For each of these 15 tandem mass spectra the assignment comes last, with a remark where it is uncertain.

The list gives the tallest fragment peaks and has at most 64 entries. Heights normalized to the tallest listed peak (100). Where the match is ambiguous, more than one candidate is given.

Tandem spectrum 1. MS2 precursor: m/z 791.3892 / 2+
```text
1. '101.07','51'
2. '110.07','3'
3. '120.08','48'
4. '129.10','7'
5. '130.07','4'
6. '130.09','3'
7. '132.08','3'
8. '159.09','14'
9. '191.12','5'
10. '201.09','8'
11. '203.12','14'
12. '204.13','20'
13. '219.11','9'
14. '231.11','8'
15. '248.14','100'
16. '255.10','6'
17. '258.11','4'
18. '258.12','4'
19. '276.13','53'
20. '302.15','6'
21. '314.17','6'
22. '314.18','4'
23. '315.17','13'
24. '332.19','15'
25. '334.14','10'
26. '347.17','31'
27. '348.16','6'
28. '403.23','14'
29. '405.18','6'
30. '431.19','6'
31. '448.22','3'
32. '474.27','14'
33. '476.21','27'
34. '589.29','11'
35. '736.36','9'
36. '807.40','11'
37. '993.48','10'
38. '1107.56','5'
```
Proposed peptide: [+57.0215]-AFAELWAFDAAQGK
Estimated confidence: 0.70
Peak identities: 101.07 a1, 120.08 imm. F, 129.10 y1-H2O, 130.09 y1-NH3, 159.09 imm. W, 191.12 FA-CO internal, 201.09 AE internal, 204.13 y2, 219.11 FA internal, 248.14 a2, 258.11 DAA internal, 258.12 b2-H2O, 276.13 b2, 314.17 AEL internal, 314.18 y3-H2O, 315.17 y3-NH3, 332.19 y3, 334.14 AFD internal, 347.17 b3, 348.16 FAE internal, 403.23 y4, 405.18 AFDA internal, 448.22 a4, 474.27 y5, 476.21 b4, 589.29 b5, 736.36 y7, 807.40 y8, 993.48 b8

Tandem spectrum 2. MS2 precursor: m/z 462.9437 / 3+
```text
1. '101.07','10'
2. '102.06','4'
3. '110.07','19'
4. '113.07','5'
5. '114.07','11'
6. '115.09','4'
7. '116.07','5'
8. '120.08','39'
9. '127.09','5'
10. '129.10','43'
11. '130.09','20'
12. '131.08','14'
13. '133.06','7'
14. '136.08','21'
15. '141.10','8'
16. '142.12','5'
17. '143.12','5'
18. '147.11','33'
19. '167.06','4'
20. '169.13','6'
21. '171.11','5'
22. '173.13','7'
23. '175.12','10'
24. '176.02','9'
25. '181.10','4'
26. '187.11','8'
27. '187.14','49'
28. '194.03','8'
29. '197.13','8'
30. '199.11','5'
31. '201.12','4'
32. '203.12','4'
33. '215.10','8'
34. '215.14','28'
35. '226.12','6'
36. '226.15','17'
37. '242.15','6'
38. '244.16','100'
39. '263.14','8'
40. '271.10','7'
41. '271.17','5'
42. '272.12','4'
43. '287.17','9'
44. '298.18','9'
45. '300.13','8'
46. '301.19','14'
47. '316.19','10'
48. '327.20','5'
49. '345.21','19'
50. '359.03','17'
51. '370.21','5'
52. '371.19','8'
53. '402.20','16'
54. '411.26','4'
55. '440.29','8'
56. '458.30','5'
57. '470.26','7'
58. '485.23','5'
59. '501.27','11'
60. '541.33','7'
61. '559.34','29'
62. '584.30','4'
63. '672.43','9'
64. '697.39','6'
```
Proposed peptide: [+57.0215]-TKDVLTITLTPK
Estimated confidence: 0.60
Alternatives: TK[+57.0215]DVLTITLTPK, probability 0.10
Peak identities for the first candidate: 129.10 y1-H2O, 130.09 y1-NH3, 131.08 a1, 147.11 y1, 226.15 y2-H2O, 244.16 y2, 271.17 y5-H2O^2+, 287.17 b2, 298.18 TIT-H2O internal, 316.19 TIT internal, 327.20 y3-H2O, 345.21 y3, 402.20 b3, 440.29 y4-H2O, 458.30 y4, 501.27 b4, 541.33 y5-H2O, 559.34 y5, 672.43 y6, 697.39 b6-H2O

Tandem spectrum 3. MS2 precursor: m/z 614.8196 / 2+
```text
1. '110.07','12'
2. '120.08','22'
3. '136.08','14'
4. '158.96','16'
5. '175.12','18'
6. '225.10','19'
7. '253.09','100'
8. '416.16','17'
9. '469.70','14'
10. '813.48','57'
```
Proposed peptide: DHYPVEVTLR
Estimated confidence: 0.75
Peak identities: 110.07 imm. H, 136.08 imm. Y, 175.12 y1, 225.10 a2, 253.09 b2, 416.16 b3, 813.48 y7

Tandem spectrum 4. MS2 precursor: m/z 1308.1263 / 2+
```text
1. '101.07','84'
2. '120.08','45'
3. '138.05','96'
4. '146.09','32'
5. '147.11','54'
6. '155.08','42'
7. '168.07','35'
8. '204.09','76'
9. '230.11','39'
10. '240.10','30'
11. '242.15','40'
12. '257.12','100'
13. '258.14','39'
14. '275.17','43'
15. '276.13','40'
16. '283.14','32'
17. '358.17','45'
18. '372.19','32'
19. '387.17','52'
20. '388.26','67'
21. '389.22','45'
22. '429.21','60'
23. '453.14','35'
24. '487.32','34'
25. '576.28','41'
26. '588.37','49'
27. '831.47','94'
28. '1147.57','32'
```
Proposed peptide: ATQQFLVYC[+57.0215]EIDGSGN[+0.9840]GWTVLQK
Estimated confidence: 0.90
Modified residues: carbamidomethylation on C9 and deamidation on N16 | Calculated mass: 2614.2374 Da | Explained intensity: 75%
Peak identities: 101.07 imm. Q, 120.08 imm. F, 147.11 y1, 155.08 b2-H2O, 230.11 TQ internal, 242.15 LQ internal, 257.12 QQ internal, 258.14 y2-NH3, 275.17 y2, 276.13 QF internal, 283.14 b3-H2O, 358.17 TQQ internal, 388.26 y3, 389.22 QFL internal, 429.21 b4, 453.14 YC[+57.0215]E internal, 487.32 y4, 576.28 b5, 588.37 y5, 831.47 y7, 1147.57 y11

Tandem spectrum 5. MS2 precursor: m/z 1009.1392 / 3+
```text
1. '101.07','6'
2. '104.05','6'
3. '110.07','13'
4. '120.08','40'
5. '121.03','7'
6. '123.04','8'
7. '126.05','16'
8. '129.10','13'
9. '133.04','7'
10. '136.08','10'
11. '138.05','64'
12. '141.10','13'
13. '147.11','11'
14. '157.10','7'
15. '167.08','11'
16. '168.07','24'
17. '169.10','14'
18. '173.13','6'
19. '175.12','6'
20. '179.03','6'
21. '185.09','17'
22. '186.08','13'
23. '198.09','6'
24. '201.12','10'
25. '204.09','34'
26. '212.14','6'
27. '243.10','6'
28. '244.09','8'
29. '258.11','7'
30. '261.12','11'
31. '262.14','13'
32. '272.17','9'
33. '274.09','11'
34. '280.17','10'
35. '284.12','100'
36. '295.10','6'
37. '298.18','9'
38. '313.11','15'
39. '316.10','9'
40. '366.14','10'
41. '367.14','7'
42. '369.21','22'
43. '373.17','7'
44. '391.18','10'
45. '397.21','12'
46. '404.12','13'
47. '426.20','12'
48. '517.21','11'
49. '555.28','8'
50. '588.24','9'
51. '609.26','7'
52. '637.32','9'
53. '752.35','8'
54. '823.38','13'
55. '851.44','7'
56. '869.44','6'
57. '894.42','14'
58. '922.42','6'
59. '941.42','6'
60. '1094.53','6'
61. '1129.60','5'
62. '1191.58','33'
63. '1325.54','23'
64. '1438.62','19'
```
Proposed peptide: [+27.9949]-SQC[+57.0215]LAEIEHDNIPADLPSIAADFVEDK
Estimated confidence: 0.85
Modified residues: formylation on the N-terminus and carbamidomethylation on C3 | Calculated mass: 3024.4022 Da | Explained intensity: 53%
Peak identities: 101.07 imm. Q, 110.07 imm. H, 120.08 imm. F, 129.10 y1-H2O, 133.04 imm. C(cam), 147.11 y1, 244.09 b2, 258.11 AAD internal, 262.14 y2, 280.17 LPS-H2O internal, 284.12 PAD internal, 298.18 LPS internal, 367.14 HDN internal, 369.21 PSIA internal, 373.17 y3-H2O, 391.18 y3, 397.21 IPAD internal, 404.12 b3, 517.21 b4, 555.28 PSIAAD internal, 588.24 b5, 637.32 y5, 752.35 y6, 823.38 y7, 894.42 y8, 1094.53 y10, 1191.58 y11, 1325.54 b11, 1438.62 b12

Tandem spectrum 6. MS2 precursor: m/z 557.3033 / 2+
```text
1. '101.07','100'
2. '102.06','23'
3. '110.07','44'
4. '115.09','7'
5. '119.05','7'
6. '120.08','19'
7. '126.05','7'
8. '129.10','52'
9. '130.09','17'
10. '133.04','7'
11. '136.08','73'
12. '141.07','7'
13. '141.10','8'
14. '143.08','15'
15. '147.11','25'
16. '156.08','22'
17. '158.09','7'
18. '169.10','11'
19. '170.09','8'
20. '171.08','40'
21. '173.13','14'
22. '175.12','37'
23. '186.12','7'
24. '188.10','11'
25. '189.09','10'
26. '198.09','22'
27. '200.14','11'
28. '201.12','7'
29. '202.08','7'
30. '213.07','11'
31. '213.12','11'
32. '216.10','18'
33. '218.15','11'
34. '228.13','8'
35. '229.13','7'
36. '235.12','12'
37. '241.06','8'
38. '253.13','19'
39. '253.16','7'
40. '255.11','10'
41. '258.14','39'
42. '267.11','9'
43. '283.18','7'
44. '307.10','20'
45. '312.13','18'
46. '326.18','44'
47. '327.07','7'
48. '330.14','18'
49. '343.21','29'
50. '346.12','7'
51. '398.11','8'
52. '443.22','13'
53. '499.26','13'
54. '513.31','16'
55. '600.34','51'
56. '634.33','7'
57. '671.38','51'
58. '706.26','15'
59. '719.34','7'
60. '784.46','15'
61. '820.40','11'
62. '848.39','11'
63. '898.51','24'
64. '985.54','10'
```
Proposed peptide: [+57.0215]-ASNLASGIPAR
Estimated confidence: 0.85
Modified residues: carbamidomethylation on the N-terminus | Calculated mass: 1112.5938 Da | Explained intensity: 48%
Peak identities: 101.07 a1, 141.10 PA-CO internal, 158.09 y1-NH3, 169.10 PA internal, 175.12 y1, 188.10 a2, 198.09 b2-H2O, 200.14 NL-CO internal, 202.08 SN internal, 216.10 b2, 228.13 NL internal, 229.13 y2-NH3, 258.14 SGI internal, 312.13 b3-H2O, 326.18 y3-NH3, 330.14 b3, 343.21 y3, 443.22 b4, 513.31 y5, 600.34 y6, 671.38 y7, 784.46 y8, 898.51 y9, 985.54 y10

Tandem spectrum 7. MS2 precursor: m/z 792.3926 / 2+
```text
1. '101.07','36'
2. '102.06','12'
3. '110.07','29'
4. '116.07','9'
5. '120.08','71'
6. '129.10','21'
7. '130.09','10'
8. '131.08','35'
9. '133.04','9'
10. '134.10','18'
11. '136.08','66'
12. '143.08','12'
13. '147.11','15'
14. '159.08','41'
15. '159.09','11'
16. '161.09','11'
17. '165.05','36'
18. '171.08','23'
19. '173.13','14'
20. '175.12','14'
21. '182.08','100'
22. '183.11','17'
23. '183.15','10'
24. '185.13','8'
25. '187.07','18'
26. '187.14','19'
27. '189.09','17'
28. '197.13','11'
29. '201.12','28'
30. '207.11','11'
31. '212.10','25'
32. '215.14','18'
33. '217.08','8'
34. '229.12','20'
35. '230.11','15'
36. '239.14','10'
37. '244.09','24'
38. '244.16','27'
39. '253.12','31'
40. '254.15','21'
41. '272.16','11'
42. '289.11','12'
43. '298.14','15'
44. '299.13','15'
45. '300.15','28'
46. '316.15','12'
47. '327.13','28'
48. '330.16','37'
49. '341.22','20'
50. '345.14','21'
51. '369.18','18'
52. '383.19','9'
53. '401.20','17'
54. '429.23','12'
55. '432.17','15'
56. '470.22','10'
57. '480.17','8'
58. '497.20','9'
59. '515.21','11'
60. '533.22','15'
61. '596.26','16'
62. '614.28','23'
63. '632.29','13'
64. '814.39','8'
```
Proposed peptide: STQDTVVTLDALSAY
Estimated confidence: 0.90
Modified residues: none | Calculated mass: 1582.7726 Da | Explained intensity: 45%
Peak identities: 101.07 imm. Q, 136.08 imm. Y, 161.09 a2, 171.08 b2-H2O, 182.08 y1, 189.09 b2, 253.12 y2, 254.15 ALS-H2O internal, 272.16 ALS internal, 298.14 DTV-H2O internal, 299.13 b3-H2O, 300.15 LDA internal, 316.15 DTV internal, 327.13 TQD-H2O internal, 330.16 TLD internal, 345.14 TQD internal, 401.20 TLDA internal, 429.23 VTLD internal, 432.17 b4, 515.21 b5-H2O, 533.22 b5, 614.28 b6-H2O, 632.29 b6, 814.39 b8-H2O

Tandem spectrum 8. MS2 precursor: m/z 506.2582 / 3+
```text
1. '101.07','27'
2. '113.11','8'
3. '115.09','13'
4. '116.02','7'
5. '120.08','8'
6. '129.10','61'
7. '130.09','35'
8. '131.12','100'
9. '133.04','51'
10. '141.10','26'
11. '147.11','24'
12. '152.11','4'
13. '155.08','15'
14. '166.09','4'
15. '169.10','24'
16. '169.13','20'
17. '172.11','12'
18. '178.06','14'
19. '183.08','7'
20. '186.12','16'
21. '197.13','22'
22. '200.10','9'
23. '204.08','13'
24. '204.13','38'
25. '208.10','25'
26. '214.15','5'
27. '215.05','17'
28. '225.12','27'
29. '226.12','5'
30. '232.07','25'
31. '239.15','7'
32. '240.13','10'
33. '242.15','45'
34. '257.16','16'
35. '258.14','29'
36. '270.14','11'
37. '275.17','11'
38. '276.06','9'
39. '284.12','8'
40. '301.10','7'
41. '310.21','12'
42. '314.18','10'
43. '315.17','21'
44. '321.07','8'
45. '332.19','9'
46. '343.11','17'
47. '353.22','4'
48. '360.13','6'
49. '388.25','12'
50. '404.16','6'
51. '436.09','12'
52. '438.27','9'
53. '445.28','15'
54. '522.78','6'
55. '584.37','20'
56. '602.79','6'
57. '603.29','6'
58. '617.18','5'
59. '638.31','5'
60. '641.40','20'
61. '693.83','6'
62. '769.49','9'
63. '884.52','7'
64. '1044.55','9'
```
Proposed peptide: LQAC[+57.0215]C[+57.0215]DK[+57.0215]PVLQK
Estimated confidence: 0.65
Peak identities: 101.07 imm. Q, 129.10 y1-H2O, 130.09 y1-NH3, 133.04 imm. C(cam), 147.11 y1, 214.15 a2, 225.12 b2-NH3, 242.15 b2, 257.16 y2-H2O, 258.14 y2-NH3, 275.17 y2, 310.21 PVL internal, 360.13 QAC[+57.0215] internal, 388.25 y3, 436.09 C[+57.0215]C[+57.0215]D internal, 438.27 PVLQ internal, 522.78 y8^2+, 584.37 y5, 602.79 y9^2+, 603.29 y9^2+ isotope, 638.31 y10^2+, 693.83 y11-NH3^2+, 769.49 y6, 884.52 y7, 1044.55 y8

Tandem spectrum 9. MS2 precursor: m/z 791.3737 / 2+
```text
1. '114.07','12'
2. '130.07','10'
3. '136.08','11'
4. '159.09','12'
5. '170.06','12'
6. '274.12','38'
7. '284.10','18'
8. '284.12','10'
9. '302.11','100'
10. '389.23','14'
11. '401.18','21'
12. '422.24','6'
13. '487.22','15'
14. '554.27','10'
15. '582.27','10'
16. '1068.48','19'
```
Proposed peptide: DWVIPPINC[+57.0215]PENQ
Estimated confidence: 0.85
Modified residues: carbamidomethylation on C9 | Calculated mass: 1580.7293 Da | Explained intensity: 75%
Peak identities: 159.09 imm. W, 274.12 a2, 284.10 b2-H2O, 302.11 b2, 401.18 b3, 422.24 PPIN internal, 487.22 y4, 582.27 PPINC[+57.0215] internal, 1068.48 y9

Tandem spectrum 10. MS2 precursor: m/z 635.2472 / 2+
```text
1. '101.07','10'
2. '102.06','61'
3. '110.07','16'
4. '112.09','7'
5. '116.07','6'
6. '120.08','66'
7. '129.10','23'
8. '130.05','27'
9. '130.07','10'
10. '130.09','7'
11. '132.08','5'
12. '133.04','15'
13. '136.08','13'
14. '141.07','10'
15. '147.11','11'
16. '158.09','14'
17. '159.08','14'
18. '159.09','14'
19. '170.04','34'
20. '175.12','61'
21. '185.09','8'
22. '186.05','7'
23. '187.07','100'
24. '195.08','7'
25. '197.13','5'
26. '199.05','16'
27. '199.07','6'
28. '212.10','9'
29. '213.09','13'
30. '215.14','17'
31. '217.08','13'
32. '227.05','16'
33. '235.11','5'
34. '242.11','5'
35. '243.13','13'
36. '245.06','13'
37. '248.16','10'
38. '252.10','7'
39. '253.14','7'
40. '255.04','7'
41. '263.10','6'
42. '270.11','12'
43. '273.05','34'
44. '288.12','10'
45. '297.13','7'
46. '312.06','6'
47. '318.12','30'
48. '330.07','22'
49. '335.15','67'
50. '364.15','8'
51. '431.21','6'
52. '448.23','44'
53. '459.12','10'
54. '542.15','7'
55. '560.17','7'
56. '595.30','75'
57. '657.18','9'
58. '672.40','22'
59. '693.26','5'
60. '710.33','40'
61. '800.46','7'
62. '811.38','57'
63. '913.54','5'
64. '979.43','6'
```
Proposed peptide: C[+39.9949]EGETDFIC[+57.0215]R
Estimated confidence: 0.75
Peak identities: 102.06 imm. E, 112.09 imm. R-NH3, 120.08 imm. F, 133.04 imm. C(cam), 158.09 y1-NH3, 159.08 EG-CO internal, 175.12 y1, 187.07 EG internal, 199.07 TD-H2O internal, 217.08 TD internal, 235.11 DF-CO internal, 245.06 a2, 255.04 b2-H2O, 263.10 DF internal, 270.11 GET-H2O internal, 273.05 b2, 288.12 GET internal, 312.06 b3-H2O, 318.12 y2-NH3, 330.07 b3, 335.15 y2, 364.15 TDF internal, 431.21 y3-NH3, 448.23 y3, 459.12 b4, 542.15 b5-H2O, 560.17 b5, 595.30 y4, 657.18 b6-H2O, 710.33 y5, 811.38 y6, 979.43 y8-H2O

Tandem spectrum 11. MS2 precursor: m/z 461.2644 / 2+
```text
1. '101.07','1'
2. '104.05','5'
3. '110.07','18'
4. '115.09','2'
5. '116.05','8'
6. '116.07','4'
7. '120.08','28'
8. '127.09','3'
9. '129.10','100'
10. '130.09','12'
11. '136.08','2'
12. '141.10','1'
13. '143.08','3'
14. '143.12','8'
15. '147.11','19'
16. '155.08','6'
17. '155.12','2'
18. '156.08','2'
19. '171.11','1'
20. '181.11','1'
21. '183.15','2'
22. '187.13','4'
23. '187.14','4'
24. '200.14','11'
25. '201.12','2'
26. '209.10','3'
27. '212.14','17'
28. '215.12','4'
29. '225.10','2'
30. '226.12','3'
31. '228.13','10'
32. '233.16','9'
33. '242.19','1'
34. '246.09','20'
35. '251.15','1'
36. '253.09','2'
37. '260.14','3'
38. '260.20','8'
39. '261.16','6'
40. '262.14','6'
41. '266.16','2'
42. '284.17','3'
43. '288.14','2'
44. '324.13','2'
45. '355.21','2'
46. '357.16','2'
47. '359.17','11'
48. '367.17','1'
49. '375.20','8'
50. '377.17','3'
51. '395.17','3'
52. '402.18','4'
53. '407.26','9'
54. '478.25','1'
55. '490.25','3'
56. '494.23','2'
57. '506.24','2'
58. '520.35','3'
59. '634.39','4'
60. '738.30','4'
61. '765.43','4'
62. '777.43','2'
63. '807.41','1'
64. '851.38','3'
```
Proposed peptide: [+57.0215]-VMNIFLK
Estimated confidence: 0.90
Modified residues: carbamidomethylation on the N-terminus | Calculated mass: 920.5154 Da | Explained intensity: 66%
Peak identities: 104.05 imm. M, 120.08 imm. F, 129.10 a1, 130.09 y1-NH3, 147.11 y1, 200.14 NI-CO internal, 228.13 NI internal, 233.16 IF-CO internal, 242.19 y2-H2O, 246.09 MN internal, 260.14 a2, 260.20 y2, 261.16 IF internal, 288.14 b2, 359.17 MNI internal, 375.20 NIF internal, 402.18 b3, 407.26 y3, 506.24 MNIF internal, 520.35 y4, 634.39 y5, 765.43 y6

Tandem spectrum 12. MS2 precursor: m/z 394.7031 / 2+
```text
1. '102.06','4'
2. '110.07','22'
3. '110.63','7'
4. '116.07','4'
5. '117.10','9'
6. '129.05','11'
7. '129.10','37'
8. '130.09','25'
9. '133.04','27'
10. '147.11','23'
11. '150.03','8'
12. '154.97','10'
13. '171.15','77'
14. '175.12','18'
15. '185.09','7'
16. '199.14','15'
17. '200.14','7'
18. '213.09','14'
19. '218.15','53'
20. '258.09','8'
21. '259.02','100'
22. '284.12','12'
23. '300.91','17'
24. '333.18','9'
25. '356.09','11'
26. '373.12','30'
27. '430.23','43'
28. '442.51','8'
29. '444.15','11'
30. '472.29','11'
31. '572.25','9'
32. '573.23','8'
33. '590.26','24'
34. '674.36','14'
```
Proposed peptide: VVC[+57.0215]PDAK
Estimated confidence: 0.99
Modified residues: carbamidomethylation on C3 | Calculated mass: 787.3898 Da | Explained intensity: 63%
Peak identities: 129.10 y1-H2O, 130.09 y1-NH3, 133.04 imm. C(cam), 147.11 y1, 171.15 a2, 185.09 PD-CO internal, 199.14 b2, 200.14 y2-H2O, 213.09 PD internal, 218.15 y2, 258.09 C[+57.0215]P internal, 284.12 PDA internal, 333.18 y3, 373.12 C[+57.0215]PD internal, 430.23 y4, 444.15 C[+57.0215]PDA internal, 572.25 y5-H2O, 573.23 y5-NH3, 590.26 y5

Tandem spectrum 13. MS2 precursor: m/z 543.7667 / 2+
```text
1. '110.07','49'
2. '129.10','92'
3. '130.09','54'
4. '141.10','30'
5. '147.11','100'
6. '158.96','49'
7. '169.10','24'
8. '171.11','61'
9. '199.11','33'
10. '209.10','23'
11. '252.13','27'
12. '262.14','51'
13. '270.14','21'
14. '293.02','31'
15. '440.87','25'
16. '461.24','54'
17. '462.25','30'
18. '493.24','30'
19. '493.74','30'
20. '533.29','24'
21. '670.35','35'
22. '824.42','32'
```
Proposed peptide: TPAM[+15.9949]HASLDK
Estimated confidence: 0.99
Modified residues: oxidation on M4 | Calculated mass: 1085.5175 Da | Explained intensity: 88%
Peak identities: 110.07 imm. H, 129.10 y1-H2O, 130.09 y1-NH3, 141.10 PA-CO internal, 147.11 y1, 169.10 PA internal, 171.11 a2, 199.11 b2, 209.10 HA internal, 252.13 b3-H2O, 262.14 y2, 270.14 b3, 461.24 y9-CH4SO^2+, 462.25 y4, 493.24 y9^2+, 493.74 y9^2+ isotope, 533.29 y5, 670.35 y6, 824.42 y8-CH4SO

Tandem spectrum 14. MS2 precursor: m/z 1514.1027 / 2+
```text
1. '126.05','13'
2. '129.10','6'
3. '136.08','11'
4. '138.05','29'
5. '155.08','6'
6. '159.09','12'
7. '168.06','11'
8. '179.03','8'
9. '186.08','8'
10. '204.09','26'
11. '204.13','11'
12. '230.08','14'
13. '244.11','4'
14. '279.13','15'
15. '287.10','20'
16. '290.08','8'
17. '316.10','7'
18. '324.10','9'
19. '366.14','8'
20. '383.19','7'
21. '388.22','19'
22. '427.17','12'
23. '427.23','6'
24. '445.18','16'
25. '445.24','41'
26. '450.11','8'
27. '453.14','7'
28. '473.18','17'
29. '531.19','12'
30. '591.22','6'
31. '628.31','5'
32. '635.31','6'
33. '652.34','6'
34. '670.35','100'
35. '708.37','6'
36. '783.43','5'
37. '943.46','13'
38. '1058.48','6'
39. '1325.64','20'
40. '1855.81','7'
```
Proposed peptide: [+57.0215]-GDGWYC[+57.0215]EC[+57.0215]SPGSC[+57.0215]EPGLDC[+57.0215]LPQGPSGK
Estimated confidence: 0.35
Peak identities: 129.10 y1-H2O, 136.08 imm. Y, 155.08 PG internal, 159.09 imm. W, 204.13 y2, 230.08 b2, 244.11 GW internal, 287.10 b3, 290.08 C[+57.0215]E internal, 324.10 YC[+57.0215] internal, 383.19 PGLD internal, 388.22 y4, 427.23 y5-H2O, 445.18 a4, 445.24 y5, 450.11 C[+57.0215]EC[+57.0215] internal, 453.14 YC[+57.0215]E internal, 473.18 b4, 531.19 PGSC[+57.0215]E internal, 652.34 y7-H2O, 670.35 y7, 783.43 y8, 943.46 y9, 1058.48 y10, 1325.64 y13, 1855.81 y18

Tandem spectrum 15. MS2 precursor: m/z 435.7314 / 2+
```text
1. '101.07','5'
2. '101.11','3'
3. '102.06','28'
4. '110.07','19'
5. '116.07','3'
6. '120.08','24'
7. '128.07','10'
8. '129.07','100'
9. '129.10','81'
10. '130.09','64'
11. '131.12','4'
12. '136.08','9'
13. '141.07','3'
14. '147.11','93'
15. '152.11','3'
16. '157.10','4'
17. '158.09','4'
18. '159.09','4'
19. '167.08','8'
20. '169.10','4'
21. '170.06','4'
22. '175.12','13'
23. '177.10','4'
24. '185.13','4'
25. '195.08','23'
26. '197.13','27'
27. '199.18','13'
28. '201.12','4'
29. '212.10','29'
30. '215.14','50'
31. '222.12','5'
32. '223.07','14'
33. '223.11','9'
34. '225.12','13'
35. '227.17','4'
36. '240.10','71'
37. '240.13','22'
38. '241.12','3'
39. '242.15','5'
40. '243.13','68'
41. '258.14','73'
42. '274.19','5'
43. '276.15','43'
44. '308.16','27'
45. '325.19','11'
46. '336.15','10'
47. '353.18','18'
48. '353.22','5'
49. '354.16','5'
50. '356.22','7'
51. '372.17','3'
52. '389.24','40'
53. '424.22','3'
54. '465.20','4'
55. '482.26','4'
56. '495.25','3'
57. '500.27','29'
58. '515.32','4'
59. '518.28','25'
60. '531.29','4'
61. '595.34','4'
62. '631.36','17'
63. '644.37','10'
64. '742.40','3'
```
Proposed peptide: QQ[-17.0265]LELEK
Estimated confidence: 0.55
Alternatives: Q[-17.0265]QLELEK, probability 0.20
Peak identities for the first candidate: 101.07 a1, 101.11 imm. K, 102.06 imm. E, 129.10 y1-H2O, 130.09 y1-NH3, 147.11 y1, 197.13 Q[-17.0265]L-CO internal, 212.10 a2, 215.14 LE-CO internal, 223.07 b2-NH3, 225.12 Q[-17.0265]L internal, 240.10 b2, 243.13 LE internal, 258.14 y2-H2O, 276.15 y2, 325.19 a3, 336.15 b3-NH3, 353.18 b3, 354.16 Q[-17.0265]LE internal, 356.22 LEL internal, 372.17 ELE internal, 389.24 y3, 465.20 b4-NH3, 500.27 y4-H2O, 518.28 y4, 631.36 y5, 742.40 y6

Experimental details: Sample source (organism): Rattus norvegicus. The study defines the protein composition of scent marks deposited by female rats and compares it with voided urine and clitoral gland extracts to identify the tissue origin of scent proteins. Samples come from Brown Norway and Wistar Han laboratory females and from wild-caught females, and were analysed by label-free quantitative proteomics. Scent marks, urine or clitoral gland extracts diluted in 25 mM ammonium bicarbonate, in-solution trypsin digestion; nanoLC C18 (50 cm) 3-40% acetonitrile gradient, Q Exactive or Q Exactive HF, DDA top-10 HCD, label-free quantification. Digestion of the proteins employed trypsin.